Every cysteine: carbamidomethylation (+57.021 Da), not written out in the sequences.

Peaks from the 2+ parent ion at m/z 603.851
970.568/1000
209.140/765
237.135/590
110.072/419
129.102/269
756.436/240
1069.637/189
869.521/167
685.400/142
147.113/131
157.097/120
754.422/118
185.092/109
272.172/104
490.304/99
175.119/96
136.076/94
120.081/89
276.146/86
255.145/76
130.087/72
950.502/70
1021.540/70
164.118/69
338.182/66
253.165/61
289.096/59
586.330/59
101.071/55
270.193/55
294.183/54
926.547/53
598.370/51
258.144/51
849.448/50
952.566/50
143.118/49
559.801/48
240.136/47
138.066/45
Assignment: HVTIASGGVIPR
Match confidence: very strong
PTMs: none
Monoisotopic mass: 1205.6881 Da
Matched intensity: 72%
Bond coverage: 8 of 11
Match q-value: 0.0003
Precursor neutral mass: 1205.687 Da
Order not fixed by the main ion series: G7-I10
Matched peaks:
970.568/1000 <y10>
209.140/765 <a2>
237.135/590 <b2>
110.072/419 <imm. H>
129.102/269 <internal GV-28>
756.436/240 <y8>
1069.637/189 <y11>
869.521/167 <y9>
685.400/142 <y7>
147.113/131 <?>
157.097/120 <internal GV>
754.422/118 <?>
185.092/109 <?>
272.172/104 <y2>
490.304/99 <?>
175.119/96 <y1>
136.076/94 <?>
120.081/89 <?>
276.146/86 <?>
255.145/76 <y2-17>
130.087/72 <?>
950.502/70 <?>
1021.540/70 <?>
164.118/69 <?>
338.182/66 <b3>
253.165/61 <?>
289.096/59 <?>
586.330/59 <?>
101.071/55 <?>
270.193/55 <?>
294.183/54 <?>
926.547/53 <?>
598.370/51 <y6>
258.144/51 <?>
849.448/50 <?>
952.566/50 <y10-18>
143.118/49 <?>
559.801/48 <?>
240.136/47 <?>
138.066/45 <?>

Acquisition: Sample: Dreissena rostriformis bugensis. Recorded for this sample: material: digestive gland. Proteins were subjected to digestion with trypsin. Measured on Q Exactive HF-X.